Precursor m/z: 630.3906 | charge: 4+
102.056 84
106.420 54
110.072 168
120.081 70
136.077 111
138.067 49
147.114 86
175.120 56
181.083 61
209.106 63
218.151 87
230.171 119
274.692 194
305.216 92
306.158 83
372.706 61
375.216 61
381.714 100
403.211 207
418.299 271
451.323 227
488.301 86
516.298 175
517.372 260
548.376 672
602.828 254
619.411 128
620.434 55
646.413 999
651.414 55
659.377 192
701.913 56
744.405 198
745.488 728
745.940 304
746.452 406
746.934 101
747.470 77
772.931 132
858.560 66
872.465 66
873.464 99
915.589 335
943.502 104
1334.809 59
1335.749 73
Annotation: 451.323 (y1+), 548.376 (y2+), 274.692 (y2++), 619.411 (y3+), 747.470 (y4+), 488.301 (y6++), 745.940 (y11++), 418.299 (b1+), 517.372 (b2+), 646.413 (b3+), 745.488 (b4+), 858.560 (b5+), 915.589 (b6+), 209.106 (internal AH), 306.158 (internal PAH), 403.211 (internal PPAH), 516.298 (internal PPAHI), 102.056 (E immonium), 110.072 (H immonium), 305.216 (tag ion)
Candidate sequences:
#1 (+304.21)-IVEVLGIPPAHILDQAPK(+304.21): 0.99
Modifications: a TMTpro tag on the N-terminus and a TMTpro tag on K18
Explained intensity: 65%
Protein: Dual specificity tyrosine-phosphorylation-regulated kinase 1A (Dyrk1a, Q61214)
Protein positions: 373-390
Taxon: Mus musculus
Precursor neutral mass: 2517.533 Da

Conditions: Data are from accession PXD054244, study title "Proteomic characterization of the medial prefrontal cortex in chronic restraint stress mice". The sample was taken from Mus musculus. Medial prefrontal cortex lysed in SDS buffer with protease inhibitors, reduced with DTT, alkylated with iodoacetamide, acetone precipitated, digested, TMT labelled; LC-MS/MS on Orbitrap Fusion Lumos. Sample details: material: medial prefrontal cortex. The protease used was trypsin. What were the spectra measured on? Orbitrap Fusion Lumos.